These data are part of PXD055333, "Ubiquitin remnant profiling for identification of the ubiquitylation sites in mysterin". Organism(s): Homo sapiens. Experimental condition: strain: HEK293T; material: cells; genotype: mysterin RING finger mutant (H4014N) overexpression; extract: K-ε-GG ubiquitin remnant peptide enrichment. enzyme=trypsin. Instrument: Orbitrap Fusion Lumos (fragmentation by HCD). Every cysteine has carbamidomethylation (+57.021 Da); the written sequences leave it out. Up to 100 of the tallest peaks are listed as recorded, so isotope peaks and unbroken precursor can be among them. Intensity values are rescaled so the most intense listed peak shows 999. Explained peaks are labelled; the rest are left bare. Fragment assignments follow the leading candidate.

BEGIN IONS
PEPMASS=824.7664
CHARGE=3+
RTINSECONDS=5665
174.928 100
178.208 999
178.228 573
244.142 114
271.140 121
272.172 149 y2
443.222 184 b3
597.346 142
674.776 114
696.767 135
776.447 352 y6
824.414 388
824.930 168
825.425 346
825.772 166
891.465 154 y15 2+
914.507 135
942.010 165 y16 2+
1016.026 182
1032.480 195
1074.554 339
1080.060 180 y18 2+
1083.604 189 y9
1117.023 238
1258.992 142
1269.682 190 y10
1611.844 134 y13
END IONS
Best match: AK[+114.0429]EFTGIDNLWGIHPFFIPR - 0.90
PTMs: a diglycine remnant of ubiquitin on K2; Calculated monoisotopic mass: 2471.2750 Da; Matched intensity: 27%; Protein: Midasin (MDN1, Q9NU22); Residues: 1694-1713; Protein's organism: Homo sapiens; Neutral mass: 2471.277 Da